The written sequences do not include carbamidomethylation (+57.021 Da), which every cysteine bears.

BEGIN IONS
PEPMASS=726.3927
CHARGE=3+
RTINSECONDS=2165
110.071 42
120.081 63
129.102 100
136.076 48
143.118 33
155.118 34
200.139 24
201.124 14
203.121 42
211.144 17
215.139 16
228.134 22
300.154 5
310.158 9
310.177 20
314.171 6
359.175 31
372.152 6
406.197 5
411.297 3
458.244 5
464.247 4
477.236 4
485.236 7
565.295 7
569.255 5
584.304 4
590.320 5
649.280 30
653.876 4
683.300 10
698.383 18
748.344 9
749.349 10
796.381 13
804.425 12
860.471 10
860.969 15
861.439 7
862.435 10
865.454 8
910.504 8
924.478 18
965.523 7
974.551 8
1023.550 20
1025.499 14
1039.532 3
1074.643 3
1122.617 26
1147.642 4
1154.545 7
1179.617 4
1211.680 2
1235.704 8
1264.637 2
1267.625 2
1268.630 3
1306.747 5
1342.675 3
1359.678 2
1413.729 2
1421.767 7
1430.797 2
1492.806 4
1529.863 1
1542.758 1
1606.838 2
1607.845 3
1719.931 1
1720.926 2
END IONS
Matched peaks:
y2 +YK 310.177
y5 +SGD 569.255
y6 +N 683.300
y7 +L 796.381
y8 +K 924.478
y9 +V 1023.550
y10 +V 1122.617
y11 +I 1235.704
y12 +A 1306.747
y12++ 653.876
y13 +D 1421.767
y14 +A 1492.806
y15 +N 1606.838
y16 +L 1719.931
y16++ 860.471
b3 +VMQ 359.175
b4 +V 458.244
y1-H2O 129.102
y18-NH3++ 965.523
a2 203.121
int DAI 300.154
int NADA 372.152
imm. Y 136.076
y16++ 13C 860.969
y15 13C 1607.845
y16 13C 1720.926
Candidate peptides:
* VMQVLNADAIVVKLNSGDYK [0.99]
Mods: none | Molecular formula: C96H161N25O30S | Theoretical neutral mass: 2176.1562 Da | Matched intensity: 46% | Backbone bonds with an ion: 14 of 19 | From protein: Staphylococcal nuclease domain-containing protein 1 (SND1, Q7KZF4) | Position in protein: 347-366 | Species: Homo sapiens

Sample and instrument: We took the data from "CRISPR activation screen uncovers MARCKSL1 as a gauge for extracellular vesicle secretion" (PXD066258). Source species: Homo sapiens. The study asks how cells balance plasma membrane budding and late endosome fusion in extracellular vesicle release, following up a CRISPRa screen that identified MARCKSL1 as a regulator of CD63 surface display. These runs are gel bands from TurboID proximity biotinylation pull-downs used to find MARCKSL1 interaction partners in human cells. The protease here was trypsin. Method used for fragmentation: HCD.